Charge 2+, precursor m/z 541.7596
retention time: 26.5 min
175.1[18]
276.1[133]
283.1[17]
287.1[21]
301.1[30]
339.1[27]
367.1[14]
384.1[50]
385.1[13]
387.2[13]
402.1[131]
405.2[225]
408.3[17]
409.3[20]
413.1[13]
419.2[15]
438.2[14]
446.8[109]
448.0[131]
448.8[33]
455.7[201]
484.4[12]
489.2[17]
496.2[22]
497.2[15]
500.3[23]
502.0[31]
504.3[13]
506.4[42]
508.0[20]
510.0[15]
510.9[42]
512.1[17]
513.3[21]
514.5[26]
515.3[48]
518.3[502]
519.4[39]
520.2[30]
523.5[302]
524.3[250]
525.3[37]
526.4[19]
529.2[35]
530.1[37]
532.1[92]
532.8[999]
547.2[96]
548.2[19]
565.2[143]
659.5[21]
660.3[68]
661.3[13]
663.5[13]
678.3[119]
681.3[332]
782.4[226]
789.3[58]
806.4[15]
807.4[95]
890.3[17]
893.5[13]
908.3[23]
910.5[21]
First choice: GDQTYLETR
Posterior probability: 99%
Modifications: none | Formula: C45H71N13O18 | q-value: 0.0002
Assignments:
276.1 y2
301.1 b3
384.1 b4-H2O
402.1 b4
405.2 y3
446.8 y7-H2O++
455.7 y7++
500.3 y4-H2O
513.3 y8++
518.3 y4
519.4 y4 M+1
532.8 p-H2O++
547.2 b5-H2O
565.2 b5
660.3 b6-H2O
678.3 b6
681.3 y5
782.4 y6
789.3 b7-H2O
807.4 b7
908.3 b8
910.5 y7

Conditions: The sample analysed here came from Haloferax volcanii. Sample details: strain: H66; genotype: wild type; material: cells; extract: cytosolic fraction; medium: Hv-Ca medium with uracil; time: exponential phase (OD650 0.6-0.74). The peptides result from digestion with trypsin. Peptides were fragmented with CID and the spectra were recorded on LTQ Orbitrap Velos. MS2 resolution: low (0.5 m/z tolerance).